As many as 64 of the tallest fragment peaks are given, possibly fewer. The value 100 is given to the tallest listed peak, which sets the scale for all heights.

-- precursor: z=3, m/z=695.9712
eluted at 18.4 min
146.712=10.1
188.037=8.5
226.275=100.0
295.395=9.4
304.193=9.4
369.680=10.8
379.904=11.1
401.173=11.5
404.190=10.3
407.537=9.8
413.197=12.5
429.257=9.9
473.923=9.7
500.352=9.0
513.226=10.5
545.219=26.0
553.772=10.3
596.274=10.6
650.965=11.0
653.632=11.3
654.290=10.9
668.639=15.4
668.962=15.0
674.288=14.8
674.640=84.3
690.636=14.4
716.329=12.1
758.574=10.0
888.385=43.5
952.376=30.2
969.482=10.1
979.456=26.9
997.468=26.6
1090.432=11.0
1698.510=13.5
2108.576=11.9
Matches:
1) ERDHTVSATHGDM(ox)DQNTR [90%]
Modifications: oxidation on M13
Formula: C80H128N30O34S
Monoisotopic mass: 2084.8930 Da
Precursor error: -0.6 ppm
Matched intensity: 41%
Bonds covered: 6 of 17
Protein: RNA helicase (CHLRE_06g298650v5, A0A2K3DQS2)
Location: 352-369
Taxon: Chlamydomonas reinhardtii
Order not shown by the fragments: E1-D3, H4-V6, A8-T9, D12-R18
Fragment assignments:
674.640 precursor-CH4SO(3+)
952.376 y8
979.456 b9-H2O
997.468 b9
545.219 y9(2+)
413.197 b7(2+)
716.329 y6-CH4SO
401.173 b3
369.680 b6(2+)
596.274 b11(2+)
513.226 y9-CH4SO(2+)
404.190 b7-H2O(2+)

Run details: Species in the dataset: Synechocystis sp. PCC 6803 and Chlamydomonas reinhardtii. Experimental condition: extract: co-immunoprecipitation eluate, in-gel trypsin digest. Protease used: trypsin. Ion dissociation was performed by HCD.